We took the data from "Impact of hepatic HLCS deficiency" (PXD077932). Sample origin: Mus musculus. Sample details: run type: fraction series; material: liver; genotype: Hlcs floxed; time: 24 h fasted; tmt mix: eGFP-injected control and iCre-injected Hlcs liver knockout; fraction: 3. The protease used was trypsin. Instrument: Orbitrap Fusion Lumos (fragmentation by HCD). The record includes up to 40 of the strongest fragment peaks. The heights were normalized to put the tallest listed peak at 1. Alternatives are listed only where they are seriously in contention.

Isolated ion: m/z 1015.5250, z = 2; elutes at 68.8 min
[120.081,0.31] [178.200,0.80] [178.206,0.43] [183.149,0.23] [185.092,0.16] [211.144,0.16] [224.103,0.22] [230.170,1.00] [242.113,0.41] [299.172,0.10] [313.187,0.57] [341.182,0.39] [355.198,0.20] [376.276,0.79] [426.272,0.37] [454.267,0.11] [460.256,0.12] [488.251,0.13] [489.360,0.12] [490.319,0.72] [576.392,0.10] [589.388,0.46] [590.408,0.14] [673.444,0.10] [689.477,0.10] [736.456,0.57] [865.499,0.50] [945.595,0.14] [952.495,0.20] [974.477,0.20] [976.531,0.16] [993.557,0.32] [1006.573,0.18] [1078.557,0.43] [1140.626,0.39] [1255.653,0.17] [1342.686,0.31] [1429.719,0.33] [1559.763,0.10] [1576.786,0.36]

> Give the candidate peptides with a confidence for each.
LPSGVFSSDFQEFVNK(tmt) - almost certain

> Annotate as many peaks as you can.
| m/z | ion |
|---|---|
| 120.081 | imm F |
| 183.149 | a2 |
| 185.092 | internal-PS |
| 211.144 | b2 |
| 224.103 | internal-PSG-18 |
| 230.170 | cleaved tag |
| 242.113 | internal-PSG |
| 341.182 | internal-PSGV |
| 355.198 | b4 |
| 376.276 | y1 |
| 426.272 | a5 |
| 454.267 | b5 |
| 488.251 | internal-PSGVF |
| 490.319 | y2 |
| 589.388 | y3 |
| 736.456 | y4 |
| 865.499 | y5 |
| 976.531 | y6-17 |
| 993.557 | y6 |
| 1140.626 | y7 |
| 1255.653 | y8 |
| 1342.686 | y9 |
| 1429.719 | y10 |
| 1559.763 | y11-17 |
| 1576.786 | y11 |

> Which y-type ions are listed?
y1, y2, y3, y4, y5, y6, y7, y8, y9, y10 and y11.

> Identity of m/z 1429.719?
The signal at m/z 1429.719 is annotated y10: the last 10 residues (SSDFQEFVNK), charge 1+.

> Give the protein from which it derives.
Dual specificity mitogen-activated protein kinase kinase 2 (Map2k2, Q63932), residues 334 to 349.

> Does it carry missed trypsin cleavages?
None were missed.